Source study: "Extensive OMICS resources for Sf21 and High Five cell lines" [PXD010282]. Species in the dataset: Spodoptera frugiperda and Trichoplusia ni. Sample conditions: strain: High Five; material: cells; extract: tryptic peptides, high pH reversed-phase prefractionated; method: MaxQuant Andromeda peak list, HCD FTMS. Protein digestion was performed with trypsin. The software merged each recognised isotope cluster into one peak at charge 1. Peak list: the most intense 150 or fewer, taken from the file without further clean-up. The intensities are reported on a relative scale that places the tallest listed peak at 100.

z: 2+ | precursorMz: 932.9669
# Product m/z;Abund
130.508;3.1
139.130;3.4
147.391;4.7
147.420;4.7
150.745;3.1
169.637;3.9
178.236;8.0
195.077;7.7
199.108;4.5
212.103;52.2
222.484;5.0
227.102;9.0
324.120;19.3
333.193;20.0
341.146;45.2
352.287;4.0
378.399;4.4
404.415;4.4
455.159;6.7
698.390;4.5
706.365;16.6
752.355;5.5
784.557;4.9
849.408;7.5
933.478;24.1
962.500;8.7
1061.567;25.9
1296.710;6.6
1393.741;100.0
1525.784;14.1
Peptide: NPEMPSDIEHGILVWK
Confidence in the match: 0.90
PTMs: none
Precursor error: +0.2 ppm
Intensity explained: 61%
Bonds covered: 4 of 15
Precursor neutral mass: 1863.919 Da
Peaks accounted for:
333.193	y2
1393.741	y12
212.103	b2
341.146	b3
195.077	b2-NH3
324.120	b3-NH3
455.159	b4-NH3
199.108	internal PE-CO
227.102	internal PE